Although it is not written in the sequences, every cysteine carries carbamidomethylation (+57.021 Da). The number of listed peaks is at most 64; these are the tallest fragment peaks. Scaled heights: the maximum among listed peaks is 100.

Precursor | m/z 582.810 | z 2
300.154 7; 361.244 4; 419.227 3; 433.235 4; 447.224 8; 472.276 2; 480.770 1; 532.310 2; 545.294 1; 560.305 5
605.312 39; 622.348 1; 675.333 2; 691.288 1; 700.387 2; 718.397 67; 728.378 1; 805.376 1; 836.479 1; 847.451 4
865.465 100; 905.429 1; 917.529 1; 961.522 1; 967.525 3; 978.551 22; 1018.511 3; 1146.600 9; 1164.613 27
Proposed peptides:
* GEIFLDEK(hib)K [highly likely]
PTMs: hydroxyisobutyrylation on K8; Chemical formula: C53H85N11O18; Theoretical neutral mass: 1163.6074 Da; Intensity explained: 94%; Protein match: Peroxiredoxin-like 2A (Prxl2a, Q9CYH2); Position in protein: 119-127; Organism: Mus musculus
Ions assigned:
b3	300.154
y2	361.244
a4	419.227
y6(2+)	433.235
b4	447.224
y3-H2O	472.276
y7-H2O(2+)	480.770
a5	532.310
y8-H2O(2+)	545.294
b5	560.305
y4	605.312
b6	675.333
y5-H2O	700.387
y5	718.397
y6-H2O	847.451
y6	865.465
y7-NH3	961.522
y7	978.551
b8	1018.511
parent	1164.613

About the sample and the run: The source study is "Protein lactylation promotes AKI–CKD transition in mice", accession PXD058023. The specimen is from Mus musculus. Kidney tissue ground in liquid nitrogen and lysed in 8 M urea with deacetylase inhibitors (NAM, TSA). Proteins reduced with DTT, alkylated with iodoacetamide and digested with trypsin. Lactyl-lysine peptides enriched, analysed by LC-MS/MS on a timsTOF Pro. Digestion protease: trypsin. These spectra were measured on timsTOF Pro. These are deconvoluted peaks, so an ion of higher charge, the precursor included, can appear at its 1+ m/z.